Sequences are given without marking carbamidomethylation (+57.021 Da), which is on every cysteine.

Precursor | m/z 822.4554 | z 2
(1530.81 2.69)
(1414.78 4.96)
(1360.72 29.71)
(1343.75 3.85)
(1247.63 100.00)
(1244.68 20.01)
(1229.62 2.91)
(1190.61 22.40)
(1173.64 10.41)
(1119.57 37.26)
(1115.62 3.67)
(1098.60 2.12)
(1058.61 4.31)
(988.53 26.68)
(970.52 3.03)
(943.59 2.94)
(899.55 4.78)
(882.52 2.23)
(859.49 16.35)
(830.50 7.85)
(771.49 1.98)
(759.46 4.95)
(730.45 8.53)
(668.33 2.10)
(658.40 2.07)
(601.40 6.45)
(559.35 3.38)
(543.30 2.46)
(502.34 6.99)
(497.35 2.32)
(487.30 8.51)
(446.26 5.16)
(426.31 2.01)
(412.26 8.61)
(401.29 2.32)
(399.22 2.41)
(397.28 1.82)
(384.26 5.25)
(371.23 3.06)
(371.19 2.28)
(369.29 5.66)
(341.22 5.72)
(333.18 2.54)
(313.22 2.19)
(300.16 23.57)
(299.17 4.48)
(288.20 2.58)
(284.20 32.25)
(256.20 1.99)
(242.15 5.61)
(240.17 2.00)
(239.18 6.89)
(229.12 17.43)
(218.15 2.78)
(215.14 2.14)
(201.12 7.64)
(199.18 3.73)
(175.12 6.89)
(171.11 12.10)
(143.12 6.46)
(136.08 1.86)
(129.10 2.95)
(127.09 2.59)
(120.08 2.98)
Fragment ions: y1+ at 175.12, y2+ at 288.20, y3+ at 401.29, y4+ at 502.34, y5+ at 601.40, y6+ at 730.45, y7+ at 859.49, y8+ at 988.53, y9+ at 1119.57, y10+ at 1190.61, y11+ at 1247.63, y12+ at 1360.72, y14+ at 1530.81, b2+ at 171.11, b3+ at 284.20, b4+ at 397.28, y3-NH3+ at 384.26, y8-H2O+ at 970.52, y11-H2O+ at 1229.62, a2+ at 143.12, a3+ at 256.20, a4+ at 369.29, internal VT at 201.12, internal TL at 215.14, internal EV at 229.12, internal IGA at 242.15, internal GIIG at 341.22
Top hit: IGIIGAMEEEVTLLR
Estimated confidence: 99%
Modifications: none
Molecular formula: C72H126N18O23S
Bonds covered: 14 of 14
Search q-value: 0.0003
Protein: 5'-methylthioadenosine/S-adenosylhomocysteine nucleosidase (mtnN, A0AB37VM59)
Residues: 3-17
Species: Enterobacter cloacae
Precursor neutral mass: 1642.896 Da
Residues whose order the peaks leave open: none

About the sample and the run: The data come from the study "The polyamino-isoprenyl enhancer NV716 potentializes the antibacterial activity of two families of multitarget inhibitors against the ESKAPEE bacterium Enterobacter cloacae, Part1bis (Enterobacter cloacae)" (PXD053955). Sample species: Enterobacter cloacae. Sample conditions: strain: ATCC 23355; material: cell lysate; extract: streptavidin enrichment of click-labelled proteins. The digestion used trypsin. Measured on Q Exactive Plus. Charge deconvolution was applied to those fragments whose charge was readable.